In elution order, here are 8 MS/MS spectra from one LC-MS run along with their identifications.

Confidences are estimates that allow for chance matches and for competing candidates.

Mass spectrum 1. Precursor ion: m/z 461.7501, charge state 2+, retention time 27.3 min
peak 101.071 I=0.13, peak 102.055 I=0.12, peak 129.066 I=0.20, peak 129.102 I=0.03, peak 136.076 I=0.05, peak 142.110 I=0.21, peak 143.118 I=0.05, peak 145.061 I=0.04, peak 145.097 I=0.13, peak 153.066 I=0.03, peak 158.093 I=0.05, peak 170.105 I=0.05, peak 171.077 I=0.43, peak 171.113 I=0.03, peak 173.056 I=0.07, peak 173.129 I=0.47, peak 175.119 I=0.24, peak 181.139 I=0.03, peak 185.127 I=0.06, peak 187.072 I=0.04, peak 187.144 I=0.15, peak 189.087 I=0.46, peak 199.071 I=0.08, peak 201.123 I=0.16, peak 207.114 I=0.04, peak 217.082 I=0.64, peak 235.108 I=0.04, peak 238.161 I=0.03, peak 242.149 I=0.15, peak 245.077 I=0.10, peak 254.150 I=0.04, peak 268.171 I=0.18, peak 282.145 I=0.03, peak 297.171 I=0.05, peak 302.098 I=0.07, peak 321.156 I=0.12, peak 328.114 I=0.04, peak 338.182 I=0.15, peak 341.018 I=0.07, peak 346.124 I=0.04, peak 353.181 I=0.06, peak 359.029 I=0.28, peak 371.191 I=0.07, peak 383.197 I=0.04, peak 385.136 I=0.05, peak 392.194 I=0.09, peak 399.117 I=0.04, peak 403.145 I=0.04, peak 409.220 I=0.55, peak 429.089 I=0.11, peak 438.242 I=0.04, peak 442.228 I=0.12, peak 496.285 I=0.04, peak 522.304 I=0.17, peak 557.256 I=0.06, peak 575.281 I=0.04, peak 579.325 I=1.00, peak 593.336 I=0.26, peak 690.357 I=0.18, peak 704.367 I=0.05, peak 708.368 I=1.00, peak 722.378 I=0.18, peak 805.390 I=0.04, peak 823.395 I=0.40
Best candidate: TVEPLDSR[Label:13C(6)]
Conf.: 90%
Runners-up: nothing close
Mass error: -0.7 ppm
Matched intensity: 16%
Neutral mass: 921.486 Da
What each peak is: a2 (173.129); y5 (593.336); y2 (268.171); y6 (722.378); b2 (201.123); immonium E (102.055); y6-NH3²⁺ (353.181); y5²⁺ (297.171); y6-H2O (704.367); y3 (383.197); y4 (496.285); y1 (181.139)

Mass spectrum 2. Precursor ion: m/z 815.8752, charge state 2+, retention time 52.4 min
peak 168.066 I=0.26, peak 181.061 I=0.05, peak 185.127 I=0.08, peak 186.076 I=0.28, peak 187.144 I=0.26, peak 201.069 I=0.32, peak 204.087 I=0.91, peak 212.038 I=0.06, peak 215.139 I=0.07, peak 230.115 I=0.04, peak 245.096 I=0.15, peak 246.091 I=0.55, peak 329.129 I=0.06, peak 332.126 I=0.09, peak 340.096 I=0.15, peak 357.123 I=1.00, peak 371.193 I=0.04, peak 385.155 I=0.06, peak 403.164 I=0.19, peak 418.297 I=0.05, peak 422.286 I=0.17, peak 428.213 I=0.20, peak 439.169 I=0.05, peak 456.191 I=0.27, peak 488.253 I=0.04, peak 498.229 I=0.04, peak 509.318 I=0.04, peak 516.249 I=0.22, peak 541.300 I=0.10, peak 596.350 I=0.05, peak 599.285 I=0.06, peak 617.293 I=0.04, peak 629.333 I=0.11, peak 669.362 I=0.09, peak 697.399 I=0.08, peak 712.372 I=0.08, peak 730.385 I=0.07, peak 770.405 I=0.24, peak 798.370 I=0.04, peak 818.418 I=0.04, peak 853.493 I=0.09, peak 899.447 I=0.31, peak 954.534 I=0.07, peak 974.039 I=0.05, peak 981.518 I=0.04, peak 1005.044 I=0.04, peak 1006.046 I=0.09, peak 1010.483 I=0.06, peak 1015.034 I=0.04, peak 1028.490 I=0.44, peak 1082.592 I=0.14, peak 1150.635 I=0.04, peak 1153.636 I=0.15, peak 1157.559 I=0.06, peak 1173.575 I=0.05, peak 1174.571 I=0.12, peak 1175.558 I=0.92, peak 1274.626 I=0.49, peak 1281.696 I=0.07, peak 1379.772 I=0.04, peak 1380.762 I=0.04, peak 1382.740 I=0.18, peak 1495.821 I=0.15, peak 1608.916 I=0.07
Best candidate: C[+125.0477]QVFEETQIGGER[+10.0083]
Conf.: 90%
Runners-up: nothing close
Neutral mass: 1629.736 Da
What each peak is: b2 (357.123); y10 (1175.558); y11 (1274.626); y9 (1028.490); a1 (201.069); y8 (899.447); b3 (456.191); y7 (770.405); y4 (428.213); b2-NH3 (340.096); y5 (541.300); y6 (669.362); y1 (185.127); a2 (329.129); y9-H2O (1010.483); b3-NH3 (439.169); internal-TQ (230.115); y3 (371.193)

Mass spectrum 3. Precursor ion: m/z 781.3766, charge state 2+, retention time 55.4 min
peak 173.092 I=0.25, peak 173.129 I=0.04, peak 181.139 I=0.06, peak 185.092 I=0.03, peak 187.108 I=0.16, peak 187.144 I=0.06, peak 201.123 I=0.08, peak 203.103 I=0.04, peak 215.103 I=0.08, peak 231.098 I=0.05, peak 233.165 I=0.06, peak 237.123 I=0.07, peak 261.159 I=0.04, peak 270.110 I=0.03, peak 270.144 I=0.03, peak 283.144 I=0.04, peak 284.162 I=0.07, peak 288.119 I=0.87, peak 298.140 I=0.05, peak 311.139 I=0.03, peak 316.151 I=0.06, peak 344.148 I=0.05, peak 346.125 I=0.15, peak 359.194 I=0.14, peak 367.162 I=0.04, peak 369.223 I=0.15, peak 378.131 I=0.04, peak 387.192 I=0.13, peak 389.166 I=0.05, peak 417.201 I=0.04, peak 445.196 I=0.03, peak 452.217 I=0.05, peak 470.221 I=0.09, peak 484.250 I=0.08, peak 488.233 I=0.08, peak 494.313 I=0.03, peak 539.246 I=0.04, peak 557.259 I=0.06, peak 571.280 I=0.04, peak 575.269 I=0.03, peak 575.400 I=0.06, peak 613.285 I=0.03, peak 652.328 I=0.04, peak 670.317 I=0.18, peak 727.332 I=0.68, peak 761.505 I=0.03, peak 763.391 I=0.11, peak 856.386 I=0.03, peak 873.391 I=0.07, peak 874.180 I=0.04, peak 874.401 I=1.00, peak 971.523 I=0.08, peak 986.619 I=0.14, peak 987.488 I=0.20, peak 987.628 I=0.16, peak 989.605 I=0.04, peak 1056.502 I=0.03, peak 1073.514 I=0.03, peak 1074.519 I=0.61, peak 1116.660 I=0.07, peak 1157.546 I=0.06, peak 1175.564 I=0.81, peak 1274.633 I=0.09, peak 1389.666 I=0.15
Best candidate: TADVTSLFGGEDTSR[Label:13C(6)]
Conf.: 99%
Runners-up: nothing close
Mass error: +1.5 ppm
Matched intensity: 79%
Neutral mass: 1560.739 Da
What each peak is: y8 (874.401); b3 (288.119); y11 (1175.564); y7 (727.332); y10 (1074.519); b2 (173.092); y9 (987.488); y6 (670.317); internal-DV-CO (187.108); y3 (369.223); y13 (1389.666); internal-EDT (346.125); a4 (359.194); b4 (387.192); y12 (1274.633); b5-H2O (470.221); y4 (484.250); internal-DV (215.103); b5 (488.233); internal-VT (201.123); y1 (181.139); y11-H2O (1157.546); b6-H2O (557.259); internal-DVT (316.151); internal-LF-CO (233.165); internal-DVT-H2O (298.140); internal-VT-CO (173.129); internal-LF (261.159); y5 (613.285); b3-H2O (270.110); b6 (575.269); y8-H2O (856.386); y10-H2O (1056.502)

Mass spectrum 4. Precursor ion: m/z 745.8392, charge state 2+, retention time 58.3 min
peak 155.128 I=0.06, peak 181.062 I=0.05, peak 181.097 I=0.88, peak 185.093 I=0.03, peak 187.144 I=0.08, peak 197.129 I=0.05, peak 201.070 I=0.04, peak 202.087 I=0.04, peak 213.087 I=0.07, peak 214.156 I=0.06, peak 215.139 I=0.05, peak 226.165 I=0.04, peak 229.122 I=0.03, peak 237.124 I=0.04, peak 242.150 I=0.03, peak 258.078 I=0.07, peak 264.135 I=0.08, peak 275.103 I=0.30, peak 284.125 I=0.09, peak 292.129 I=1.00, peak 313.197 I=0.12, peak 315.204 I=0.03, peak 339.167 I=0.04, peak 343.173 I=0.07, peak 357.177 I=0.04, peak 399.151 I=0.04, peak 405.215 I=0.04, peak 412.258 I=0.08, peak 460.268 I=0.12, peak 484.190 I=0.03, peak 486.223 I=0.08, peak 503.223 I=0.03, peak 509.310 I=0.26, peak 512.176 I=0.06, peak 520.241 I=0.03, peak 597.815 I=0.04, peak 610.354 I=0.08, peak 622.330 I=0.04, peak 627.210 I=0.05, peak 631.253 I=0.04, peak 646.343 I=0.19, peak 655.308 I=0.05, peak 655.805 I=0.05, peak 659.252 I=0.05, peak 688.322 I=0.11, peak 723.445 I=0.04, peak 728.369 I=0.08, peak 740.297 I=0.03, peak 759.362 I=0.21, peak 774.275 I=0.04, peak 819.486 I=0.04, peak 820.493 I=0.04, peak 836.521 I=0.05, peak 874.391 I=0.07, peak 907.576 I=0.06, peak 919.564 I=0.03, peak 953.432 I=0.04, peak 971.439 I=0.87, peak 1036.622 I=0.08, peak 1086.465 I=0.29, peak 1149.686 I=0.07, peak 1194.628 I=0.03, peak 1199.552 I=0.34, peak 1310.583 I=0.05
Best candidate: YQIDPDAC[+125.0477]FSAK[+8.0142]
Conf.: 90%
Runners-up: nothing close
Neutral mass: 1489.664 Da
What each peak is: b2 (292.129); y8 (971.439); y10 (1199.552); b2-NH3 (275.103); y9 (1086.465); y6 (759.362); y4 (460.268); y3 (313.197); y5 (688.322); internal-PDA (284.125); a2 (264.135); y8²⁺ (486.223); internal-DP (213.087); y7 (874.391); y1 (155.128); internal-QI-CO (214.156); y11-H2O²⁺ isotope (655.805); y11-NH3 (1310.583); internal-PDAC[+125.0477]F (659.252); y11-H2O²⁺ (655.308); y8-H2O (953.432); internal-DPDA (399.151); b3 (405.215); y2 (226.165); internal-QID (357.177); internal-QI (242.150); internal-DP-CO (185.093); b4 (520.241)

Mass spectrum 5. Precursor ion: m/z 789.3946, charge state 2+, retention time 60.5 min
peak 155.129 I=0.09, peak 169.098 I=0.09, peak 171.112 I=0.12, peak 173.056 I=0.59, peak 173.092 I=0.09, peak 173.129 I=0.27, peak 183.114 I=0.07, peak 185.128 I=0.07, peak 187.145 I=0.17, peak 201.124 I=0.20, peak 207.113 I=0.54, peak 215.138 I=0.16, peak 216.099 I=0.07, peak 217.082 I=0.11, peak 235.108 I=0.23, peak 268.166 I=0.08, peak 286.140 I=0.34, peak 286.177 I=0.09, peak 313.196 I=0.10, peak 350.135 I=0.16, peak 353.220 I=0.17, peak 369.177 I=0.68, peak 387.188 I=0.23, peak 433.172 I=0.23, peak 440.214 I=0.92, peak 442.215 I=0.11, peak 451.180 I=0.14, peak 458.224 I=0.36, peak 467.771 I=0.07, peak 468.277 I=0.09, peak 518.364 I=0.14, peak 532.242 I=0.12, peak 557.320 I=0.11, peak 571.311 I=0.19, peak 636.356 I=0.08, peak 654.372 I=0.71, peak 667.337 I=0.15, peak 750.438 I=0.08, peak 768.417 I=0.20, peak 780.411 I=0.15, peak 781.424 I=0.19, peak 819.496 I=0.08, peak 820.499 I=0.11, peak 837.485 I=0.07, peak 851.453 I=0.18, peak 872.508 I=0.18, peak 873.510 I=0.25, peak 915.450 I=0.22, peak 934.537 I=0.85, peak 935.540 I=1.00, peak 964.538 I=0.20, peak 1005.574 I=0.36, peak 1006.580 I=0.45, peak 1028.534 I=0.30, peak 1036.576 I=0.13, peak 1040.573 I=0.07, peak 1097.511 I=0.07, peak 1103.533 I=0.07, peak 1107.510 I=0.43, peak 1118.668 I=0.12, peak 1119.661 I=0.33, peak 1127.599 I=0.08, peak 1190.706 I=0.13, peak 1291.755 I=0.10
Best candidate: SFDTVIM[Oxidation]NPPFGTK[Label:13C(6)15N(2)]
Conf.: 99%
Runners-up: nothing close
Mass error: +3.8 ppm
Matched intensity: 28%
Neutral mass: 1576.775 Da
What each peak is: y6 (654.372); a2 (207.113); y8²⁺ (458.224); y9 (1028.534); b2 (235.108); b4-H2O (433.172); y8 (915.450); y7 (768.417); y9-CH4SO (964.538); y8-CH4SO (851.453); b3 (350.135); b4 (451.180); b5-H2O (532.242); y5 (557.320); y3 (313.196); y1 (155.129); y6-H2O (636.356); y10 (1127.599)

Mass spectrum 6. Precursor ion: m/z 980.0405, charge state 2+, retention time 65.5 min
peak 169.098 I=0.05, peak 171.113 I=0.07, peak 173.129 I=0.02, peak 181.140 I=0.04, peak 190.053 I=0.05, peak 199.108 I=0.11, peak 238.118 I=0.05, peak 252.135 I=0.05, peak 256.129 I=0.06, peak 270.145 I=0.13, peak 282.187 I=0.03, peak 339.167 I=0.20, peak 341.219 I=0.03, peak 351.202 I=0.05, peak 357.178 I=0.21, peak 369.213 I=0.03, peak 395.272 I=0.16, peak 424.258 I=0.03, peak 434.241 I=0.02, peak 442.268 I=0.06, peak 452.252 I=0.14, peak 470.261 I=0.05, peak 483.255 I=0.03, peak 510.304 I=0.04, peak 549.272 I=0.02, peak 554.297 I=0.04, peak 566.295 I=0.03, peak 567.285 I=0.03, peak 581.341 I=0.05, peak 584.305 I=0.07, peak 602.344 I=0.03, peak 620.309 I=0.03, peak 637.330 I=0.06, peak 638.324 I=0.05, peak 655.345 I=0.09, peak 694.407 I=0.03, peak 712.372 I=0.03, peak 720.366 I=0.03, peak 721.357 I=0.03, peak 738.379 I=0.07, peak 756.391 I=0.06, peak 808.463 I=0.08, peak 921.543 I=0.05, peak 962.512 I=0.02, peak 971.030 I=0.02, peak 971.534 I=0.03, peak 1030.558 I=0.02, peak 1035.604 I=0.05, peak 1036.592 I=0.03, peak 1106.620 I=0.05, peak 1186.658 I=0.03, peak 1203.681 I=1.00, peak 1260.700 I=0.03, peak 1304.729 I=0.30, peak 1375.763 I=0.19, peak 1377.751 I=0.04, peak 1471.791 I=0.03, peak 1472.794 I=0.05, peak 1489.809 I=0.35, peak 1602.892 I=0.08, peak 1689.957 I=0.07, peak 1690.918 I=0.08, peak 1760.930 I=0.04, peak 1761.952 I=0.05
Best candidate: TPASINATPANINLADLTR[Label:13C(6)]
Conf.: 99%
Runners-up: nothing close
Mass error: +6.9 ppm
Matched intensity: 83%
Neutral mass: 1958.066 Da
What each peak is: y11 (1203.681); y14 (1489.809); y12 (1304.729); b4 (357.178); b4-H2O (339.167); y13 (1375.763); y3 (395.272); b5-H2O (452.252); b3 (270.145); b2 (199.108); b7 (655.345); y7 (808.463); y15 (1602.892); a2 (171.113); b6 (584.305); b8-H2O (738.379); internal-PAS (256.129); b7-H2O (637.330); a5 (442.268); b8 (756.391); y8 (921.543); y14-NH3 (1472.794); internal-PA (169.098); b3-H2O (252.135); b5 (470.261); internal-PAS-H2O (238.118); y5 (581.341); y10 (1106.620); y1 (181.140); internal-PASINA (554.297); parent-H2O²⁺ isotope (971.534); internal-PASIN (483.255); y11²⁺ (602.344); internal-PASI (369.213); b6-H2O (566.295); internal-INL (341.219); y11-NH3 (1186.658); y14-H2O (1471.791); y2 (282.187); parent-H2O²⁺ (971.030)

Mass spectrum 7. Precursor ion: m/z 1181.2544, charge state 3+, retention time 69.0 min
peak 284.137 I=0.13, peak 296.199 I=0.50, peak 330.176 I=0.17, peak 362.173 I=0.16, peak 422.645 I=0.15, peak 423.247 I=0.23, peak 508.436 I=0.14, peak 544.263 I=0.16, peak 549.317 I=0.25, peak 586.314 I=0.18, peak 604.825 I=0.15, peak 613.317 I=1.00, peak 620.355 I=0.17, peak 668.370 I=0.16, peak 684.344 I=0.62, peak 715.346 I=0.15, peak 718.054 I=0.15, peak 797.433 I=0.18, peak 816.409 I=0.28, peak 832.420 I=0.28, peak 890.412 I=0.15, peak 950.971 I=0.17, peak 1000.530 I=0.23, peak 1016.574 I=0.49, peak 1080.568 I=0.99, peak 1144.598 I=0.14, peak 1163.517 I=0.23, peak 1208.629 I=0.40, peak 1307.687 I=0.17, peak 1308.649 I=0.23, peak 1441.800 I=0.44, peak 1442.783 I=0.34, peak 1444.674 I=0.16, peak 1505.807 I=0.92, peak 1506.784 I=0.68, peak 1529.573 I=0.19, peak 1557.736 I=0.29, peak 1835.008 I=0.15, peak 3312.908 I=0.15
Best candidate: ITVFDENADEASTAELSK[GG]PTVQPWIAPPM[Oxidation]PR as its M+1 isotope
Conf.: 85%
Runners-up: another sequence or form, probability 15%
Matched intensity: 58%
Neutral mass: 3540.741 Da (M+1 peak)
What each peak is: y5 (613.317); y9 (1080.568); y13 (1505.807); y6 (684.344); b3-H2O (296.199); y9-CH4SO (1016.574); y13-CH4SO (1441.800); y10 (1208.629); y5-CH4SO (549.317); y7 (797.433); y11 (1307.687); internal-SK[GG] (330.176); y6-CH4SO (620.355); internal-VFD (362.173); y10²⁺ (604.825); b8 (890.412)

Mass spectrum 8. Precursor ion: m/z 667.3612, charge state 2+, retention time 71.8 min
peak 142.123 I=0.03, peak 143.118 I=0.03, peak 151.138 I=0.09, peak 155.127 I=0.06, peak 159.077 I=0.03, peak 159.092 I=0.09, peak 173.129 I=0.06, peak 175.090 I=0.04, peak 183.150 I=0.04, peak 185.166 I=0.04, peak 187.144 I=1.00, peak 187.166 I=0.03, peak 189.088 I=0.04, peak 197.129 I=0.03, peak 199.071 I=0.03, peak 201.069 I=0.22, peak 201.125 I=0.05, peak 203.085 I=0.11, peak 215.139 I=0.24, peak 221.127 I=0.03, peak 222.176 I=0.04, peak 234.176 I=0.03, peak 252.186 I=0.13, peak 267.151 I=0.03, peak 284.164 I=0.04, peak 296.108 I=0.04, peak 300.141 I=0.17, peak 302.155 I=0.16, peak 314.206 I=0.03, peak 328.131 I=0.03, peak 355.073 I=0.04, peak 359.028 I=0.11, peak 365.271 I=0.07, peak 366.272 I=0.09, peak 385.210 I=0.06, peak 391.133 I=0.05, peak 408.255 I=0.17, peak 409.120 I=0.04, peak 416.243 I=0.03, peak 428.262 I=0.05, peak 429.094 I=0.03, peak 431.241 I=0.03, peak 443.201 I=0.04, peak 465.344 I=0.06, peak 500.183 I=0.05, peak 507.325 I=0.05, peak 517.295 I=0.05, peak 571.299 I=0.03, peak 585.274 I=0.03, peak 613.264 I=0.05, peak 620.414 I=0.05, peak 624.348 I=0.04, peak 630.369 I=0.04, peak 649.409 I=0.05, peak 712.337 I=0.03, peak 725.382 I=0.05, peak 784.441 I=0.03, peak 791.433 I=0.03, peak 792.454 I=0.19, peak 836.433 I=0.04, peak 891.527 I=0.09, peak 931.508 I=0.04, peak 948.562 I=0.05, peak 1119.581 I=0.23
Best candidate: TIC[+125.0477]VGDIVWAK[+4.0251]
Conf.: 90%
Runners-up: nothing close
Neutral mass: 1332.708 Da
What each peak is: a2 (187.144); b2 (215.139); y9 (1119.581); y7 (792.454); internal-C[+125.0477]V-CO (300.141); y3 (408.255); y1 (151.138); y8 (891.527); immonium W (159.092); internal-VGDI (385.210); internal-C[+125.0477]VGD (500.183); y5 (620.414); y4 (507.325); b3 (443.201); y2 (222.176); internal-C[+125.0477]V (328.131); b2-H2O (197.129)

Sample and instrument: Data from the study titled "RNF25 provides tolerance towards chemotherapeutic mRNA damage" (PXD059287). Source species: Homo sapiens. SILAC HAP1 lysates (RIPA, 500 mM NaCl, sonication) pooled 1:1:1, acetone precipitated, trypsin digested; diGly antibody or TiO2 enrichment, SCX fractionation, StageTips; nanoLC C18 55 cm, DDA top15 HCD on Orbitrap. Sample details: strain: HAP1; material: cells; dose: 5 µM; time: 4 hours; extract: diGly (ubiquitin remnant) peptide enrichment. Enzymatic digestion was performed using trypsin. Mass spectrometer: Q Exactive Plus. Fragmentation method: HCD.